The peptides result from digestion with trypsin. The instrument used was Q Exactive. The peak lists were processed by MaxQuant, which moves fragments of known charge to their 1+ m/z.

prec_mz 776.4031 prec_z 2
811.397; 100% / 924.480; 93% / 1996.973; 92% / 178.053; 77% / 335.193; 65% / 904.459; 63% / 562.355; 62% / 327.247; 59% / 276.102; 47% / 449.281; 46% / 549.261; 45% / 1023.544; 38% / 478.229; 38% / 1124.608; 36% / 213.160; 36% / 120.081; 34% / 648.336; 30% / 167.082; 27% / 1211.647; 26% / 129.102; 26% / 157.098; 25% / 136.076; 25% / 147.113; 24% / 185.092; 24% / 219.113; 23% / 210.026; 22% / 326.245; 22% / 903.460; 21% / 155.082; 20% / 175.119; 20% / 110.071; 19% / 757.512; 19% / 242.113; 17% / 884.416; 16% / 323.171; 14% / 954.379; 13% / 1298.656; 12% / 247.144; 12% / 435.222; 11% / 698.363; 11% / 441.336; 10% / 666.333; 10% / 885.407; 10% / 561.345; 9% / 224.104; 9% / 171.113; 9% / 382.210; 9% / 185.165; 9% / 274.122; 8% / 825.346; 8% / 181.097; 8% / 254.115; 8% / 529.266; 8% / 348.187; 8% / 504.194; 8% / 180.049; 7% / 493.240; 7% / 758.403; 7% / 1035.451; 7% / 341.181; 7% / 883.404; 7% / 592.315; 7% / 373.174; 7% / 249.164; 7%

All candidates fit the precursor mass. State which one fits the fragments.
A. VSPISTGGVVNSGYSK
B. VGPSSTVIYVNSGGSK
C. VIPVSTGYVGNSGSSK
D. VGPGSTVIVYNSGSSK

Choose B, VGPSSTVIYVNSGGSK.

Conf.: almost certain
Assigned peaks: a2+ at 129.102, immonium Y at 136.076, y1+ at 147.113, b2+ at 157.098, int GPS-H2O at 224.104, int GPS at 242.113, b4-H2O+ at 323.171, b4+ at 341.181, y4+ at 348.187, int PSST at 373.174, y5+ at 435.222, b6+ at 529.266, y6+ at 549.261, y7+ at 648.336, y14++ at 698.363, y8+ at 811.397, y9+ at 924.480, y10+ at 1023.544, y11+ at 1124.608, y12+ at 1211.647, y13+ at 1298.656